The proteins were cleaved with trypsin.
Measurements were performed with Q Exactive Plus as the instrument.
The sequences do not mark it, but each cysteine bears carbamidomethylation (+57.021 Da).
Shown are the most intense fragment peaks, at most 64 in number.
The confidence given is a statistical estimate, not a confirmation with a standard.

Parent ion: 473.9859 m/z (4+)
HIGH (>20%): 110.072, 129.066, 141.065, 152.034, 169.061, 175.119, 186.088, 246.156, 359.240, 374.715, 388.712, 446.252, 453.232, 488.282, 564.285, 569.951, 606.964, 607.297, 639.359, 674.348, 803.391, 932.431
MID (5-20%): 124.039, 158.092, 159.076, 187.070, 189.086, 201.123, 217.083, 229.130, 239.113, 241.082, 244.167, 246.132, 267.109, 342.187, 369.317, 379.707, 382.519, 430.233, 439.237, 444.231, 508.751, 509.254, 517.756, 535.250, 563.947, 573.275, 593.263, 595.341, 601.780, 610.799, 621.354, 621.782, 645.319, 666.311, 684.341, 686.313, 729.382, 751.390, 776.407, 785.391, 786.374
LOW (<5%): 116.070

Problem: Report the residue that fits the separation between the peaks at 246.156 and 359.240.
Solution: The gap comes to 113.084. The residue that fits is leucine or isoleucine (L/I), residue mass 113.084.

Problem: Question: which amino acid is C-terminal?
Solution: R = arginine.

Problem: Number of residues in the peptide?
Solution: 17 residues.

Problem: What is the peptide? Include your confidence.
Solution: GQGQRPVTHEEGEELAR, 99%

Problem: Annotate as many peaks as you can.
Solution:
| m/z | ion |
|---|---|
| 175.119 | y1+ |
| 246.156 | y2+ |
| 359.240 | y3+ |
| 488.282 | y4+ |
| 674.348 | y6+ |
| 803.391 | y7+ |
| 932.431 | y8+ |
| 535.250 | y9++ |
| 569.951 | y15+++ |
| 186.088 | b2+ |
| 229.130 | y2-NH3+ |
| 169.061 | b2-NH3+ |
| 509.254 | b5-H2O+ |
| 607.297 | b6-NH3+ |
| 601.780 | b11-NH3++ |
| 158.092 | a2+ |
| 159.076 | internal-EG-CO |
| 187.070 | internal-EG |
| 201.123 | internal-VT |
| 239.113 | internal-TH |
| 267.109 | internal-HE |
| 342.187 | internal-GQR |
| 110.072 | immonium H |

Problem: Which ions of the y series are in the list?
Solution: y1, y2, y3, y4, y6, y7, y8, y9 and y15.

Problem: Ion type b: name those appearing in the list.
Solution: b2.